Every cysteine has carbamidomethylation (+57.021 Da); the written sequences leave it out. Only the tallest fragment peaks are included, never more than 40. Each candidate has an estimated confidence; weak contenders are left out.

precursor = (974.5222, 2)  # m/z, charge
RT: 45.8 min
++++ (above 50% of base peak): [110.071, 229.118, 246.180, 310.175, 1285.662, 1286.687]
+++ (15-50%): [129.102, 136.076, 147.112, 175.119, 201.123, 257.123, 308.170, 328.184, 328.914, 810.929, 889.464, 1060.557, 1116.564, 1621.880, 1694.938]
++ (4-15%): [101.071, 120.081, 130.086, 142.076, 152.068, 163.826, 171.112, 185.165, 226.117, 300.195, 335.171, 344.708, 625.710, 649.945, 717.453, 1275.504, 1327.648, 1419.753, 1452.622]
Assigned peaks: immonium H at 110.071, y1-H2O at 129.102, y1-NH3 at 130.086, y1 at 147.112, int(AV) at 171.112, a2 at 201.123, b2 at 229.118, y2 at 246.180, b3-H2O at 310.175, b3 at 328.184, y7 at 717.453, y16^2 at 810.929, b11 at 1116.564
Suggested sequence: [+42.0106]-VSVPTHPEAVGDASLTVVK
Estimated confidence: 0.90
Calculated monoisotopic mass: 1947.0313 Da | Precursor mass error: -0.7 ppm | Intensity explained: 51% | Observed mass: 1947.030 Da | Order not fixed by the main ion series: V1-S2, P4-G11, A13-V17

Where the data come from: The biological material was derived from Homo sapiens. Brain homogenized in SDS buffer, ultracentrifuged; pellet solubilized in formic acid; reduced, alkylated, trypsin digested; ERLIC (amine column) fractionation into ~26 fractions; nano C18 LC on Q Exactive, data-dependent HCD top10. The sample: run type: fraction series; material: post-mortem brain tissue; clinical group: dementia; fraction: ERLIC fraction 06. Proteins were proteolysed with trypsin. Peptide fragmentation: HCD.